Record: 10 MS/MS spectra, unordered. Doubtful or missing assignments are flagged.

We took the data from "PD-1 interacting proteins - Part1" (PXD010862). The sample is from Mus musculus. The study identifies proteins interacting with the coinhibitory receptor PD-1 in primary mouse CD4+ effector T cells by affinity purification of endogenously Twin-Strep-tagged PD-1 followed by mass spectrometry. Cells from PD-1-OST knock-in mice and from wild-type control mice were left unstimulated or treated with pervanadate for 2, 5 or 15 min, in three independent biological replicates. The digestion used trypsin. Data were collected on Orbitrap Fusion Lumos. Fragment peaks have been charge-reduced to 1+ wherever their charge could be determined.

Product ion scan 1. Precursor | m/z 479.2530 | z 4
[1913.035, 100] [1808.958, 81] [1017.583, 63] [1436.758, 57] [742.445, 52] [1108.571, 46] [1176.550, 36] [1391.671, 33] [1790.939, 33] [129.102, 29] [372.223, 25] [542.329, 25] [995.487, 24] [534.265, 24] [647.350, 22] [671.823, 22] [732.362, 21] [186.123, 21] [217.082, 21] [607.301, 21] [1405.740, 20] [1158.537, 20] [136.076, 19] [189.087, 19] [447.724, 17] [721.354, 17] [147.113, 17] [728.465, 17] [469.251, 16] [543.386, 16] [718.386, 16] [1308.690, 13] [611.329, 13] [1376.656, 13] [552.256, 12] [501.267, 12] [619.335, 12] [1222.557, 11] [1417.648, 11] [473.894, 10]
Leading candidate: AGKFPSLLTHNENM[Carbamidomethyl]VAK [0.30]
Peak identities:
[1913.035, 100][?] [1808.958, 81][?] [1017.583, 63][?] [1436.758, 57][?] [742.445, 52][?] [1108.571, 46][?] [1176.550, 36][?] [1391.671, 33][?] [1790.939, 33][?] [129.102, 29][y1-18] [372.223, 25][?] [542.329, 25][?] [995.487, 24][?] [534.265, 24][?] [647.350, 22][?] [671.823, 22][?] [732.362, 21][?] [186.123, 21][?] [217.082, 21][?] [607.301, 21][y10(2+)] [1405.740, 20][?] [1158.537, 20][?] [136.076, 19][?] [189.087, 19][?] [447.724, 17][?] [721.354, 17][?] [147.113, 17][y1] [728.465, 17][?] [469.251, 16][?] [543.386, 16][?] [718.386, 16][?] [1308.690, 13][y11-18] [611.329, 13][?] [1376.656, 13][?] [552.256, 12][?] [501.267, 12][?] [619.335, 12][y5] [1222.557, 11][?] [1417.648, 11][?] [473.894, 10][?]

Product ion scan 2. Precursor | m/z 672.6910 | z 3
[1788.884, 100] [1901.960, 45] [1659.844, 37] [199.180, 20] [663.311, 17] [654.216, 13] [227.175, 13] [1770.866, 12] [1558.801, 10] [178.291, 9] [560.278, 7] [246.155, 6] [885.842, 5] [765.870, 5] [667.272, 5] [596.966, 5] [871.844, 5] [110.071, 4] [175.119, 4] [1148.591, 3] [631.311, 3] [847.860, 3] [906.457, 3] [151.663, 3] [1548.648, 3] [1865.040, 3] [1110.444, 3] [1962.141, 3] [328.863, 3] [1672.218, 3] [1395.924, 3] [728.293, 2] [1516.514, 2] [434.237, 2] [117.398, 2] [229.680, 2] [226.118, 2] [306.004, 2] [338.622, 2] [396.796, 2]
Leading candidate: ILETSTRYPSPSPKPEGR as its M+1 isotope [0.80]
Peak identities:
[1788.884, 100][y16] [1901.960, 45][y17] [1659.844, 37][y15] [199.180, 20][a2] [663.311, 17][?] [654.216, 13][?] [227.175, 13][b2] [1770.866, 12][y16-18] [1558.801, 10][y14] [178.291, 9][?] [560.278, 7][?] [246.155, 6][?] [885.842, 5][?] [765.870, 5][?] [667.272, 5][?] [596.966, 5][y16(3+)] [871.844, 5][?] [110.071, 4][?] [175.119, 4][y1] [1148.591, 3][b10] [631.311, 3][?] [847.860, 3][?] [906.457, 3][?] [151.663, 3][?] [1548.648, 3][?] [1865.040, 3][?] [1110.444, 3][?] [1962.141, 3][?] [328.863, 3][?] [1672.218, 3][?] [1395.924, 3][?] [728.293, 2][?] [1516.514, 2][?] [434.237, 2][y8(2+)] [117.398, 2][?] [229.680, 2][?] [226.118, 2][?] [306.004, 2][?] [338.622, 2][?] [396.796, 2][?]

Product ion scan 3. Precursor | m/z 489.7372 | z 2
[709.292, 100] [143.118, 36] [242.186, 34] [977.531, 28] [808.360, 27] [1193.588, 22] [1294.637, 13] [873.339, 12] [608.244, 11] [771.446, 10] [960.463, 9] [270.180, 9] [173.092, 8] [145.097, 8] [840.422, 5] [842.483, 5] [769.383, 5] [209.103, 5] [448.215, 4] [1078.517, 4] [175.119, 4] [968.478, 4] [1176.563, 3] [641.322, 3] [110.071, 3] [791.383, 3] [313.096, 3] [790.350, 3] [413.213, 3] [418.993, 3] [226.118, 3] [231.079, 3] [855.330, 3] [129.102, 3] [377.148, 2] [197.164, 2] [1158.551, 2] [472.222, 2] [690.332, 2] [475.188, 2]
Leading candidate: [Carbamidomethyl]-IVTC[Carbamidomethyl]GTDR [0.85]
Formula: C38H67N13O15S; Calculated monoisotopic mass: 977.4600 Da; Matched intensity: 55%; Cleavages seen: 5 of 7; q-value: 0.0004; Source protein: Actin-related protein 2/3 complex subunit 1B (Arpc1b, Q9WV32)
Peak identities:
[709.292, 100][y6] [143.118, 36][a1] [242.186, 34][a2] [977.531, 28][?] [808.360, 27][y7] [1193.588, 22][?] [1294.637, 13][?] [873.339, 12][?] [608.244, 11][y5] [771.446, 10][?] [960.463, 9][?] [270.180, 9][b2] [173.092, 8][?] [145.097, 8][?] [840.422, 5][?] [842.483, 5][?] [769.383, 5][?] [209.103, 5][?] [448.215, 4][y4] [1078.517, 4][?] [175.119, 4][y1] [968.478, 4][?] [1176.563, 3][?] [641.322, 3][?] [110.071, 3][?] [791.383, 3][?] [313.096, 3][?] [790.350, 3][y7-18] [413.213, 3][?] [418.993, 3][?] [226.118, 3][?] [231.079, 3][?] [855.330, 3][?] [129.102, 3][?] [377.148, 2][?] [197.164, 2][?] [1158.551, 2][?] [472.222, 2][?] [690.332, 2][?] [475.188, 2][?]

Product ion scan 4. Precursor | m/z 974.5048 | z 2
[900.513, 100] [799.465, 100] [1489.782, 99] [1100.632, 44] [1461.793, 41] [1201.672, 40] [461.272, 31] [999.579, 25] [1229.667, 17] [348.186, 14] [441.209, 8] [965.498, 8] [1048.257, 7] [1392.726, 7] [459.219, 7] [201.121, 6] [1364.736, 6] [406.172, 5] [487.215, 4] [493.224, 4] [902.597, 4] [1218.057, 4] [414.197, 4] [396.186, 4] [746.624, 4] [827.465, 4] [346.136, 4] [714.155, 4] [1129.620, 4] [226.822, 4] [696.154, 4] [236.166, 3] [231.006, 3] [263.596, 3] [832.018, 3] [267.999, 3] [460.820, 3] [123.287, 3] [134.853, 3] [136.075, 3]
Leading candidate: LSGSNPYT[Formyl]TVTPQIINSK [0.80]
Peak identities:
[900.513, 100][y8] [799.465, 100][y7] [1489.782, 99][y13] [1100.632, 44][y10] [1461.793, 41][?] [1201.672, 40][?] [461.272, 31][y4] [999.579, 25][y9] [1229.667, 17][y11] [348.186, 14][y3] [441.209, 8][b5-18] [965.498, 8][precursor-18(2+)] [1048.257, 7][?] [1392.726, 7][y12] [459.219, 7][b5] [201.121, 6][b2] [1364.736, 6][?] [406.172, 5][?] [487.215, 4][?] [493.224, 4][internal-YT[Formyl]TV] [902.597, 4][?] [1218.057, 4][?] [414.197, 4][?] [396.186, 4][?] [746.624, 4][?] [827.465, 4][?] [346.136, 4][internal-SGSN] [714.155, 4][?] [1129.620, 4][?] [226.822, 4][?] [696.154, 4][?] [236.166, 3][?] [231.006, 3][?] [263.596, 3][?] [832.018, 3][?] [267.999, 3][?] [460.820, 3][?] [123.287, 3][?] [134.853, 3][?] [136.075, 3][Y immonium]

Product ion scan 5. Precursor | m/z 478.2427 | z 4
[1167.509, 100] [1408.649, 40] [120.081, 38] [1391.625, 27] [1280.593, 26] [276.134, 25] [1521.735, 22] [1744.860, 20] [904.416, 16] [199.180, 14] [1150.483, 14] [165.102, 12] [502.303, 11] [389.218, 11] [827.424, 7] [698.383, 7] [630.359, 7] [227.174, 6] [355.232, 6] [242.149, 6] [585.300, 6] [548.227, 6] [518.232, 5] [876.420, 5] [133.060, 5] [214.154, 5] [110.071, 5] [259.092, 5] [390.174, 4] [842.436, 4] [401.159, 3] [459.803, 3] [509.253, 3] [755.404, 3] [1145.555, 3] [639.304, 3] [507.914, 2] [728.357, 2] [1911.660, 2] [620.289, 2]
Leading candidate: FQIIQLPNRHDFHMN [0.99]
Formula: C86H128N26O22S; Calculated monoisotopic mass: 1908.9417 Da; Matched intensity: 82%; Cleavages seen: 8 of 14; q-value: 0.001; Source protein: Programmed cell death protein 1 (Pdcd1, Q02242)
Peak identities:
[1167.509, 100][y9] [1408.649, 40][y11] [120.081, 38][F immonium] [1391.625, 27][y11-17] [1280.593, 26][y10] [276.134, 25][b2] [1521.735, 22][y12] [1744.860, 20][y14-18] [904.416, 16][?] [199.180, 14][internal-II-28] [1150.483, 14][y9-17] [165.102, 12][?] [502.303, 11][b4] [389.218, 11][b3] [827.424, 7][?] [698.383, 7][?] [630.359, 7][b5] [227.174, 6][internal-II] [355.232, 6][internal-QII] [242.149, 6][internal-QI] [585.300, 6][?] [548.227, 6][y4] [518.232, 5][?] [876.420, 5][?] [133.060, 5][y1] [214.154, 5][internal-QI-28] [110.071, 5][H immonium] [259.092, 5][?] [390.174, 4][?] [842.436, 4][?] [401.159, 3][y3] [459.803, 3][?] [509.253, 3][?] [755.404, 3][b12(2+)] [1145.555, 3][?] [639.304, 3][?] [507.914, 2][y12(3+)] [728.357, 2][?] [1911.660, 2][?] [620.289, 2][internal-PNRHD]

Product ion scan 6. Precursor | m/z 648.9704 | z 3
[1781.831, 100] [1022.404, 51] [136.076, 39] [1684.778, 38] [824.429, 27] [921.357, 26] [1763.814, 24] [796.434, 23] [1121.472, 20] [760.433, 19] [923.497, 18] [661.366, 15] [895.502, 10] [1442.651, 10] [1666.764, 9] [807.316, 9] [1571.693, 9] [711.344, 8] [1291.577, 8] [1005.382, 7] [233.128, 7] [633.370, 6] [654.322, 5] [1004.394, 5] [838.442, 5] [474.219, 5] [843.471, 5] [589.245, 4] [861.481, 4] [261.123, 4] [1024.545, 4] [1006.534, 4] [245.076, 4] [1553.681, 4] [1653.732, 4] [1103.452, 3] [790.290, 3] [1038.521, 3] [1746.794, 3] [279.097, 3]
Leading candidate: no peptide assigned

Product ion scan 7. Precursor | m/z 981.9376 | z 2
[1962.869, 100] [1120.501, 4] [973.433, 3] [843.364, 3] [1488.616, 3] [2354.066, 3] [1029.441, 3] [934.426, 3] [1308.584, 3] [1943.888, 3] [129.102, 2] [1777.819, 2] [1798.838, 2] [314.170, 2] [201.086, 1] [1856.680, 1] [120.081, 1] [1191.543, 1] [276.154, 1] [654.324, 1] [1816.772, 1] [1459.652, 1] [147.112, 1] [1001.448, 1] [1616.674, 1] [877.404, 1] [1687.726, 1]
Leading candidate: M[Oxidation]VS[Dehydrated]DINNAWGC[Carbamidomethyl]LEQAEK [0.45] / M[Oxidation]VSD[Dehydrated]INNAWGC[Carbamidomethyl]LEQAEK [0.40]
These differ only in where the modification sits.
Source protein: Alpha-actinin-1 (Actn1, Q7TPR4)
Peak identities (first sequence):
[1962.869, 100][precursor] [1120.501, 4][y9] [973.433, 3][?] [843.364, 3][b8] [1488.616, 3][b13] [2354.066, 3][?] [1029.441, 3][b9] [934.426, 3][y8] [1308.584, 3][?] [1943.888, 3][?] [129.102, 2][y1-18] [1777.819, 2][?] [1798.838, 2][?] [314.170, 2][?] [201.086, 1][?] [1856.680, 1][?] [120.081, 1][?] [1191.543, 1][y10] [276.154, 1][y2] [654.324, 1][?] [1816.772, 1][?] [1459.652, 1][?] [147.112, 1][y1] [1001.448, 1][a9] [1616.674, 1][b14] [877.404, 1][y7] [1687.726, 1][b15]

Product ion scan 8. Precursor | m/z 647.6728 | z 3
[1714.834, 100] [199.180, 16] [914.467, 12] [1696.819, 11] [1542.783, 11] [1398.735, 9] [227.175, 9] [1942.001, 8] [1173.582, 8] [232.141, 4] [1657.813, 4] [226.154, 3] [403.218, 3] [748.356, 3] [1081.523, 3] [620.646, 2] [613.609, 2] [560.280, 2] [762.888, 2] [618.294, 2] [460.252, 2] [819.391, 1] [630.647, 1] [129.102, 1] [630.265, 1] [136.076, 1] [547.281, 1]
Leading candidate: ILGDGSPKPGVTANSSLN[Deamidated]GR [0.98]
Formula: C81H137N25O30; Calculated monoisotopic mass: 1939.9963 Da; Matched intensity: 88%; Cleavages seen: 11 of 19; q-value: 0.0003; Source protein: E3 ubiquitin-protein ligase CBL-B (Cblb, Q3TTA7)
Peak identities:
[1714.834, 100][y18] [199.180, 16][a2] [914.467, 12][y19(2+)] [1696.819, 11][y18-18] [1542.783, 11][y16] [1398.735, 9][y14] [227.175, 9][b2] [1942.001, 8][?] [1173.582, 8][y12] [232.141, 4][y2] [1657.813, 4][y17] [226.154, 3][internal-PK] [403.218, 3][?] [748.356, 3][y7] [1081.523, 3][?] [620.646, 2][?] [613.609, 2][?] [560.280, 2][?] [762.888, 2][y16-18(2+)] [618.294, 2][?] [460.252, 2][y4] [819.391, 1][y8] [630.647, 1][?] [129.102, 1][?] [630.265, 1][?] [136.076, 1][?] [547.281, 1][y5]

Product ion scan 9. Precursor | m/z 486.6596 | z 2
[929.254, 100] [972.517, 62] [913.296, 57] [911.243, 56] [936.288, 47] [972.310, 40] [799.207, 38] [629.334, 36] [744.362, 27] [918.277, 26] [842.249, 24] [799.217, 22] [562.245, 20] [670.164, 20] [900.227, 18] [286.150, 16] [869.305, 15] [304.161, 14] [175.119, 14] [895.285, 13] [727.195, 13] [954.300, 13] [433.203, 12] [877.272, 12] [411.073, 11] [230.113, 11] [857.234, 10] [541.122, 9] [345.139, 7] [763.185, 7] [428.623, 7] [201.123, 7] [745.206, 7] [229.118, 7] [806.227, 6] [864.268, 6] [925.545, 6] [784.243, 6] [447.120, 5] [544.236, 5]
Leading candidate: VEEEEER, carrying an iron(III) ion in place of three protons (+52.911 Da) at an undetermined site [0.40]
Peak identities:
[929.254, 100][?] [972.517, 62][?] [913.296, 57][?] [911.243, 56][?] [936.288, 47][?] [972.310, 40][precursor] [799.207, 38][?] [629.334, 36][?] [744.362, 27][?] [918.277, 26][?] [842.249, 24][?] [799.217, 22][?] [562.245, 20][y4] [670.164, 20][?] [900.227, 18][?] [286.150, 16][y2-18] [869.305, 15][?] [304.161, 14][y2] [175.119, 14][y1] [895.285, 13][?] [727.195, 13][?] [954.300, 13][?] [433.203, 12][y3] [877.272, 12][?] [411.073, 11][b3] [230.113, 11][?] [857.234, 10][?] [541.122, 9][?] [345.139, 7][?] [763.185, 7][?] [428.623, 7][?] [201.123, 7][a2] [745.206, 7][?] [229.118, 7][b2] [806.227, 6][?] [864.268, 6][?] [925.545, 6][?] [784.243, 6][?] [447.120, 5][?] [544.236, 5][y4-18]

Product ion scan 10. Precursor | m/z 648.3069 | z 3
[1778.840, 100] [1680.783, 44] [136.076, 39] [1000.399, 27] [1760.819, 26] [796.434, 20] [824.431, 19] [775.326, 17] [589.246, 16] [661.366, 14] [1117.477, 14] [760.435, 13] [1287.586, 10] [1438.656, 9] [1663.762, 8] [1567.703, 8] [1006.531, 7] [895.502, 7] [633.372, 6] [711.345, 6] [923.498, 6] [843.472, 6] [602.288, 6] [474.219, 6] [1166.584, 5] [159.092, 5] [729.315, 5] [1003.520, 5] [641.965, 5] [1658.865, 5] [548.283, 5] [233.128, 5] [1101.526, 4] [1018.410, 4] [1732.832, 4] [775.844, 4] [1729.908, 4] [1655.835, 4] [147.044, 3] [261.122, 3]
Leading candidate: unidentified